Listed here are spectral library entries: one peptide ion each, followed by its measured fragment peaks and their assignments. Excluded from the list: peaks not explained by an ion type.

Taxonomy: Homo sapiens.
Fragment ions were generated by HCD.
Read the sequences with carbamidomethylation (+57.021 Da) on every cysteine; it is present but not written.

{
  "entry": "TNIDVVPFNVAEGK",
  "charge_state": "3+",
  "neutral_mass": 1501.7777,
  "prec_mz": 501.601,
  "mass": [861.443, 764.390, 642.337, 617.323, 543.276, 526.249, 525.264, 515.278, 503.278, 458.235, 444.208, 427.179, 422.708, 404.212, 359.169, 333.175, 315.165, 245.126, 229.118, 217.133, 216.097, 215.102, 214.118, 204.134, 201.123, 187.107, 186.123, 171.113, 147.112, 143.117, 130.086, 129.102, 120.081, 102.055],
  "h": [100, 63, 35, 74, 67, 14, 19, 11, 31, 13, 82, 13, 12, 60, 40, 17, 20, 21, 17, 51, 79, 39, 18, 93, 57, 12, 21, 11, 47, 16, 43, 77, 84, 10],
  "annotation": ["y8+", "y7+", "b6+", "y6+", "b5+", "b5-NH3+", "b5-H2O+", "a5+", "y5+", "int. VPFN", "b4+", "b4-NH3+", "y8-NH3++", "y4+", "int. PFN", "y3+", "y3-H2O+", "int. PF", "int. ID", "int. PF-CO", "b2+", "int. DV", "int. NV", "y2+", "int. ID-CO", "y2-NH3+", "y2-H2O+", "int. VA", "y1+", "int. VA-CO", "y1-NH3+", "y1-H2O+", "immonium F", "immonium E"]
}
Est. probability: 99%

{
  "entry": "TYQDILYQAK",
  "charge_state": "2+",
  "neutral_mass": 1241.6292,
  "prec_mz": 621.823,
  "mass": [978.519, 961.494, 960.507, 850.463, 735.433, 612.819, 509.270, 480.761, 405.212, 346.207, 329.180, 328.197, 292.128, 265.117, 244.092, 237.123, 229.118, 227.175, 218.149, 201.122, 199.179, 147.112, 136.075, 130.086, 129.102, 101.071],
  "h": [27, 14, 3, 24, 9, 3, 26, 17, 3, 8, 7, 4, 10, 14, 11, 100, 4, 4, 8, 4, 8, 22, 60, 8, 18, 20],
  "annotation": ["y8+", "y8-NH3+", "y8-H2O+", "y7+", "y6+", "precursor-H2O++", "y4+", "y8-H2O++", "int. LYQ", "y3+", "y3-NH3+", "y3-H2O+", "int. YQ", "b2+", "int. QD", "a2+", "int. DI", "int. IL", "y2+", "y2-NH3+", "int. IL-CO", "y1+", "immonium Y", "y1-NH3+", "y1-H2O+", "immonium Q"]
}
Est. probability: 99%